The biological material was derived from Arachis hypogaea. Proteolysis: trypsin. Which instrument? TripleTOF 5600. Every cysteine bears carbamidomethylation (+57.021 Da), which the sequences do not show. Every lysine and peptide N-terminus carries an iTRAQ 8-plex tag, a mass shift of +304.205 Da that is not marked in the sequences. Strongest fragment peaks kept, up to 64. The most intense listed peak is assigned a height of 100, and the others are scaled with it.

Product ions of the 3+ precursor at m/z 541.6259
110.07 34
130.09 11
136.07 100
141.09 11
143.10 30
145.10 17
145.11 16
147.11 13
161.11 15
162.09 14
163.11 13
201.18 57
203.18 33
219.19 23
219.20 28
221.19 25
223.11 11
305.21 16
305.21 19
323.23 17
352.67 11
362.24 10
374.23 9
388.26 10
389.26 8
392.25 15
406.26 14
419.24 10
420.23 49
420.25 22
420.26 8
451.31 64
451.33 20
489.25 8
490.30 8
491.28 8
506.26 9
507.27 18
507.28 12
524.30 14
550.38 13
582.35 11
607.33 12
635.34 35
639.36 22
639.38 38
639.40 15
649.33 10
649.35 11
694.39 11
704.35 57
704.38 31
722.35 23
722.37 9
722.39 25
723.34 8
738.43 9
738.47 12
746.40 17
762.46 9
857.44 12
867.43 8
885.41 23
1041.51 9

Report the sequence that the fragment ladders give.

A precursor at m/z 541.6259 with charge 3+ means a neutral mass of 1621.856 Da.

From the C-terminus, the y series, with water plus one proton (19.018) as its origin:
y1 451.31: +432.29 = K(+304.21)
y2 582.35: +131.04 = M
y3 639.38: +57.03 = G
y4 738.43: +99.05 = V
Step from the final y ion to the whole peptide (MH+): 884.43 = an unassigned stretch

Reading the b ions from the N-terminus, with a proton (1.007) as the start:
b1 420.23: +419.22 = D with the terminal +304.21
b2 507.27: +87.04 = S
b3 635.34: +128.07 = Q
b4 722.37: +87.03 = S
b? 1041.51: +319.14 = an unassigned stretch
Last b -> MH+ - H2O (whole peptide): 563.34 = a gap that could be K(+304.21) + M

Joining the ladders at b 722.37 and y 738.43: 163.07 = Y

Calculated mass 1621.860 Da; matched peptide DSQSYVGMK.

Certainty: 99%
Assignments: y1+ (451.31), y2+ (582.35), y3+ (639.38), y4+ (738.43), b1+ (420.23), b2+ (507.27), b3+ (635.34), b4+ (722.37), b5+ (885.41), b7+ (1041.51), b2-H2O+ (489.25), b4-H2O+ (704.35), b5-H2O+ (867.43), a1+ (392.25), a3+ (607.33), imm(Y) (136.07), whole tag (305.21)